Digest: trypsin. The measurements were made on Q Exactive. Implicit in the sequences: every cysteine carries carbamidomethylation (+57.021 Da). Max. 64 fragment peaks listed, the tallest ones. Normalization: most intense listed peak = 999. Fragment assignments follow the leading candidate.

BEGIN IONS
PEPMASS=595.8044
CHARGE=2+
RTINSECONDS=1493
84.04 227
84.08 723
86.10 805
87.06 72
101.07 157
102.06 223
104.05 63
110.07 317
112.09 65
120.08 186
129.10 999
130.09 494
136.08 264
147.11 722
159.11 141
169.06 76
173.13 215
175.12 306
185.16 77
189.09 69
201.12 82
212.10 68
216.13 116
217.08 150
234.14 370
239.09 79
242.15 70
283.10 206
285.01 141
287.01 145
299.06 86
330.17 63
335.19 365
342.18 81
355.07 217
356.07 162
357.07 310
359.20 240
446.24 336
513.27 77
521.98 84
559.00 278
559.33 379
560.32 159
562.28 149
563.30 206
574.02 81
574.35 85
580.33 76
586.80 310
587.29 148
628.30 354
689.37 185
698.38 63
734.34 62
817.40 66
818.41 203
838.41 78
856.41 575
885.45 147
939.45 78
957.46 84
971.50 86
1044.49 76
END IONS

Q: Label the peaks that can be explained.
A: 147.11 y1; 234.14 y2; 335.19 y3; 563.30 y5; 513.27 b4; 628.30 b5; 856.41 b7; 957.46 b8; 1044.49 b9; 129.10 y1-H2O; 130.09 y1-NH3; 216.13 y2-H2O; 838.41 b7-H2O; 939.45 b8-H2O; 101.07 a1; 586.80 parent-H2O++; 587.29 parent-NH3++; 330.17 int(LDT); 84.04 immonium Q-NH3; 84.08 immonium K-NH3; 86.10 immonium L/I; 112.09 immonium R-NH3

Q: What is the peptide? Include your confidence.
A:
* QRLDDLDTSK	near certain, 99%

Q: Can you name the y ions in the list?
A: y1, y2, y3 and y5.